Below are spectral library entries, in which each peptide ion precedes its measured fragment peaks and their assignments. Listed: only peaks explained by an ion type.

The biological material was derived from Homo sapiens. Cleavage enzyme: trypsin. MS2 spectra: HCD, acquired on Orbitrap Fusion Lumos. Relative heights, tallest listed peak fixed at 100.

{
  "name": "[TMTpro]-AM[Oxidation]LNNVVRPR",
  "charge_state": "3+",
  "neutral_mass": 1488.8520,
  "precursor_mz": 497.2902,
  "peaks": [[175.119,7.6,"y1"],[272.172,9.5,"y2"],[376.252,11.0,"b1"],[411.246,5.3,"y3-NH3"],[459.289,7.8,"b2-CH4SO"],[475.959,100.0,"parent-CH4SO 3+"],[484.293,3.6,"y8 2+"],[510.315,11.9,"y4-NH3"],[523.287,7.3,"b2"],[527.342,6.4,"y4"],[572.373,4.5,"b3-CH4SO"],[609.383,3.4,"y5-NH3"],[723.426,5.8,"y6-NH3"],[800.459,3.9,"b5-CH4SO"],[837.468,4.9,"y7-NH3"],[854.495,3.5,"y7"]]
}
ID confidence: 99%